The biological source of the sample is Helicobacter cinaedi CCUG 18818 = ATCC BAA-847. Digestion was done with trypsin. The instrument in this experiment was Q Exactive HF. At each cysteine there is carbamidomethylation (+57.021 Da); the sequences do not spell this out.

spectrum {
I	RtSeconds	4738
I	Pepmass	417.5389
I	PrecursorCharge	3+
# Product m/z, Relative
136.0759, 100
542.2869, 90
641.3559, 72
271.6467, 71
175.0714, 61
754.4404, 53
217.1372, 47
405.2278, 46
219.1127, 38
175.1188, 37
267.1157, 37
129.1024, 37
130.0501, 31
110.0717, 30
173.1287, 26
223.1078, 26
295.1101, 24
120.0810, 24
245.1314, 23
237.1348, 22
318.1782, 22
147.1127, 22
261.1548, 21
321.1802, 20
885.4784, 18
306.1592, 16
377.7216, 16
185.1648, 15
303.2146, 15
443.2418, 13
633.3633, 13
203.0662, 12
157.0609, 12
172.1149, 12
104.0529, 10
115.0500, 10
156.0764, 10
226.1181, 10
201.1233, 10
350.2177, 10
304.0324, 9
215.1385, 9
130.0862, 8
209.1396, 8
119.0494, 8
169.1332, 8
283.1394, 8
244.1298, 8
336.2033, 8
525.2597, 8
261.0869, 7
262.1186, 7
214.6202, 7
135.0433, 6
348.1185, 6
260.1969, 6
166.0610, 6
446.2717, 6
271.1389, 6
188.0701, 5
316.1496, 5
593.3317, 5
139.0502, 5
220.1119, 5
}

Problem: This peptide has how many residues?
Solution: Its length is 10 residues.

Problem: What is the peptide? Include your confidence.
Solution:
1. DSYMLVHVMR: 99%

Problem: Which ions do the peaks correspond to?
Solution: 104.0529 = imm. M | 110.0717 = imm. H | 136.0759 = imm. Y | 175.0714 = a(2) | 175.1188 = y(1) | 203.0662 = b(2) | 209.1396 = VH-CO internal | 217.1372 = ML-CO internal | 237.1348 = VH internal | 245.1314 = ML internal | 267.1157 = YM-CO internal | 271.6467 = y(4)²⁺ | 295.1101 = YM internal | 306.1592 = y(2) | 321.1802 = y(5)²⁺ | 336.2033 = VHV internal | 348.1185 = b(3)-H2O | 350.2177 = LVH internal | 377.7216 = y(6)²⁺ | 405.2278 = y(3) | 443.2418 = y(7)²⁺ | 525.2597 = y(4)-NH3 | 542.2869 = y(4) | 641.3559 = y(5) | 754.4404 = y(6) | 885.4784 = y(7)

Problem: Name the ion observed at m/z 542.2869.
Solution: The signal at m/z 542.2869 is annotated y(4): the last 4 residues (HVMR), charge 1+.

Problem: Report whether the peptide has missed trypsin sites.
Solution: It has none.

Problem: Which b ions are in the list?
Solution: b2.